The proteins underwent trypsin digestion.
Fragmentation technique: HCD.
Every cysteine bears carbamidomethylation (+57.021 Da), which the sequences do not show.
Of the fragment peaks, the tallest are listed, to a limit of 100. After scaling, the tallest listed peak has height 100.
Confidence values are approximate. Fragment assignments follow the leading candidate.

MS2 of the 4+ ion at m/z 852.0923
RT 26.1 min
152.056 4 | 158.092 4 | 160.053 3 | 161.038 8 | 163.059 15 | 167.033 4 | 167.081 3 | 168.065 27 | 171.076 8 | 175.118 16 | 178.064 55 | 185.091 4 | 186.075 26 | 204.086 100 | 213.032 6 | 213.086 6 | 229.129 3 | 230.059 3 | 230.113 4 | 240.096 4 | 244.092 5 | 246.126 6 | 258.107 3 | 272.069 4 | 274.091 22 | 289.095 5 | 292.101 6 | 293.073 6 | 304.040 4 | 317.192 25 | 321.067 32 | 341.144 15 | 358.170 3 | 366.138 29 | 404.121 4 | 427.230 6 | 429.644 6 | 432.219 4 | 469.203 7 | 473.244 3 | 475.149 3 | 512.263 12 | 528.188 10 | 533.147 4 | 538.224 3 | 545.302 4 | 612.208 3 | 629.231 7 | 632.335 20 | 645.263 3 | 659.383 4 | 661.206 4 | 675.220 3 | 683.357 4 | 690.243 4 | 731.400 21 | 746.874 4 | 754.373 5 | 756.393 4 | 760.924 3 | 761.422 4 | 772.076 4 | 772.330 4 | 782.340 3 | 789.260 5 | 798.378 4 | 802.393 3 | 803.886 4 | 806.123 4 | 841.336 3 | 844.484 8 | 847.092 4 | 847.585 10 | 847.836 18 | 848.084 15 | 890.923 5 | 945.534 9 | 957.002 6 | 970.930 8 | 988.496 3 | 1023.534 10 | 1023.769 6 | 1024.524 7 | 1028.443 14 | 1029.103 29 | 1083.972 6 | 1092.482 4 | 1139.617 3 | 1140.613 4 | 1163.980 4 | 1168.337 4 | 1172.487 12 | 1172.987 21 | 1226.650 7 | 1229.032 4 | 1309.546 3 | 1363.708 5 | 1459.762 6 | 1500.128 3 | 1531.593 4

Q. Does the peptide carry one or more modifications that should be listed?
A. None to report.

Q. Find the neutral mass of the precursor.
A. It is 3404.340 Da, since (m/z − 1.00728) × 4 gives that value.

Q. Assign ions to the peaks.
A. y(1)-NH3 at 158.092, y(1) at 175.118, y(2)-NH3 at 229.129, int. DAA at 258.107, a(2) at 293.073, y(3) at 317.192, b(2) at 321.067, int. PDQ at 341.144, int. CQD at 404.121, y(4) at 432.219, int. PDQQ at 469.203, b(4) at 533.147, y(5) at 545.302, int. PDQQC at 629.231, y(6) at 632.335, b(5) at 661.206, y(7) at 731.400, y(14) 2+ at 746.874, y(26) 4+ at 772.076, y(26) 4+ M+1 at 772.330, b(6) at 789.260, y(15)-NH3 2+ at 802.393, y(8) at 844.484, precursor-H2O 4+ at 847.585, precursor-NH3 4+ at 847.836, precursor-NH3 4+ M+1 at 848.084, y(16) 2+ at 890.923, y(9) at 945.534, y(17) 2+ at 970.930, y(18) 2+ at 1028.443, y(26) 3+ at 1029.103, y(19)-NH3 2+ at 1083.972, y(19) 2+ at 1092.482, y(11) at 1139.617, y(11) M+1 at 1140.613, y(20)-NH3 2+ at 1163.980, y(20) 2+ at 1172.487, y(20) 2+ M+1 at 1172.987, y(12) at 1226.650, y(21) 2+ at 1229.032, y(13) at 1363.708

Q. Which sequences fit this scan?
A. CCPDQQCICQDCCQEHSGHTIVSLDAAR
P(correct): 0.99